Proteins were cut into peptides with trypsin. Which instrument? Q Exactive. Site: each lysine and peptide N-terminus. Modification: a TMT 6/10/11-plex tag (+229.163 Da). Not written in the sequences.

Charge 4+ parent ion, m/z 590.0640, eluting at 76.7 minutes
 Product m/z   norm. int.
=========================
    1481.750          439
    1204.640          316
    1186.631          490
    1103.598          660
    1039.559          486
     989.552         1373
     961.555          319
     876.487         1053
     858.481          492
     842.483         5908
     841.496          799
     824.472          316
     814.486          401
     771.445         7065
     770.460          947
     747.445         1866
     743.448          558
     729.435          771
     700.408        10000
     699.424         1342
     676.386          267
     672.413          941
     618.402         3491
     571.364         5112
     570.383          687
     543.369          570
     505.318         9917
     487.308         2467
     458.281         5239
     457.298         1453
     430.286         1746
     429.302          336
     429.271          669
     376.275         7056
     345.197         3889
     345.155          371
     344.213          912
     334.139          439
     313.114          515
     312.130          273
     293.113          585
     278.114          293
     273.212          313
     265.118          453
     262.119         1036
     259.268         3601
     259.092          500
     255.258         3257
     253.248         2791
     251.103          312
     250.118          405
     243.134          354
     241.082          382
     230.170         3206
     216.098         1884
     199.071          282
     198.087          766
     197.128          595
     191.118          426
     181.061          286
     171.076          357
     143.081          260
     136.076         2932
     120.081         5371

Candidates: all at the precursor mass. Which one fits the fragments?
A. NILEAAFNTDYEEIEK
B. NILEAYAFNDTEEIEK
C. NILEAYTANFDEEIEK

A, i.e. NILEAAFNTDYEEIEK.

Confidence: secure
What each peak is: 120.081 is Imm-F; 136.076 is Imm-Y; 230.170 is tag ion; 344.213 is b1+; 376.275 is y1+; 429.302 is a2+; 457.298 is b2+; 487.308 is y2-H2O+; 505.318 is y2+; 570.383 is b3+; 618.402 is y3+; 699.424 is b4+; 729.435 is y4-H2O+; 747.445 is y4+; 770.460 is b5+; 824.472 is b6-NH3+; 841.496 is b6+; 858.481 is y5-H2O+; 876.487 is y5+; 1039.559 is y6+; 1186.631 is b9-NH3+; 1481.750 is b11+